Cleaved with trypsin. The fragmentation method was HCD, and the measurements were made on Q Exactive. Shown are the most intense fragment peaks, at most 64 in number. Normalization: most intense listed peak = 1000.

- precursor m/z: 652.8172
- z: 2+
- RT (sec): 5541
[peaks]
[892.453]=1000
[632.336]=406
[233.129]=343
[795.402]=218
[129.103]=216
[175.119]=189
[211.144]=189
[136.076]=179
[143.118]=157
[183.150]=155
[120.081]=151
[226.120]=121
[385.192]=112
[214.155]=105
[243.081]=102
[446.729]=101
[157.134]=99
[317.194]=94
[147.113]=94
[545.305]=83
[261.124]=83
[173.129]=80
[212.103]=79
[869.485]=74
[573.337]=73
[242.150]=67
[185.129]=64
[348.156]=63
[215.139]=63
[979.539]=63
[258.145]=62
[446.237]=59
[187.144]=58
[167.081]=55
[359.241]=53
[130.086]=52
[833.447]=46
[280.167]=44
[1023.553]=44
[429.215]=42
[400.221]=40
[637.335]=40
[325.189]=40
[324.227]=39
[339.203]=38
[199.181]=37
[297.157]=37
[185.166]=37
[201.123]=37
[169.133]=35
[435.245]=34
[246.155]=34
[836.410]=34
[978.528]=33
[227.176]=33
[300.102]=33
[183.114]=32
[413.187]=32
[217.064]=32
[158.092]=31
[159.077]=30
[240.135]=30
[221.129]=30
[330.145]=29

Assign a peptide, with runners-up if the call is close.
[Gln->pyro-Glu]-QMGLPYSVEAAR (very strong)

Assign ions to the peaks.
Imm-Y = 136.08, y1-NH3 = 158.09, y1 = 175.12, internal LP-CO = 183.15, internal LP = 211.14, internal PY-CO = 233.13, b2 = 243.08, y2 = 246.16, internal PY = 261.12, b3 = 300.10, y3 = 317.19, internal PYS-H2O = 330.15, internal PYS = 348.16, a4 = 385.19, b4 = 413.19, y4 = 446.24, y8++ = 446.73, y5 = 545.31, y6 = 632.34, y7 = 795.40, y8 = 892.45

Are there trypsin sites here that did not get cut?
No site was missed.